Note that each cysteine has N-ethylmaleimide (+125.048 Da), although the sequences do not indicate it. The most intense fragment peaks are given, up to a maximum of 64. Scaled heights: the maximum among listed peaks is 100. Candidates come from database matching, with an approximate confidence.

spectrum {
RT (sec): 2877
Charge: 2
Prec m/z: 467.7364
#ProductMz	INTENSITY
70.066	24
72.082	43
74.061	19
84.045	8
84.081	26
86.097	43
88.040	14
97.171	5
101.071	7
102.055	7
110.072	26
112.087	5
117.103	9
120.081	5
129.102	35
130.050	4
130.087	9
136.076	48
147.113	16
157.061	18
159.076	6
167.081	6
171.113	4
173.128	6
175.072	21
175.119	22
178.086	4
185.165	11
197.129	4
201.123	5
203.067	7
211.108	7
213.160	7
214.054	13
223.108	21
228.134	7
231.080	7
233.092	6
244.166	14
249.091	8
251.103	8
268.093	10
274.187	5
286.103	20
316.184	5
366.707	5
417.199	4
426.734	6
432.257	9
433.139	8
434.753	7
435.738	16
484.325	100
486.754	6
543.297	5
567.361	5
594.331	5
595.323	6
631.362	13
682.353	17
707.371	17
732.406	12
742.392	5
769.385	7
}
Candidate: DSTM[+15.9949]PLVR - secure, 98%
Elemental formula: C38H67N11O14S
Matched intensity: 45%
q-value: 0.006
Measured neutral mass: 933.458 Da
Order taken from the database: D1-S2, P5-L6
Matched peaks: 484.325 y4; 86.097 L/I immonium; 72.082 V immonium; 70.066 P immonium; 175.119 y1; 175.072 a2; 286.103 b3-H2O; 74.061 T immonium; 435.738 p-CH4SO++; 88.040 a1; 631.362 y5; 732.406 y6; 433.139 b4-H2O; 203.067 b2; 274.187 y2; 567.361 y5-CH4SO; 366.707 y6++; 112.087 R-NH3 immonium; 316.184 y5++

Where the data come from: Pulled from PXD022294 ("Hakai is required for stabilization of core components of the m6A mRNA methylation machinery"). Origin (species): Drosophila melanogaster. The protein sample was treated with trypsin for digestion. These are HCD spectra acquired on Q Exactive Plus.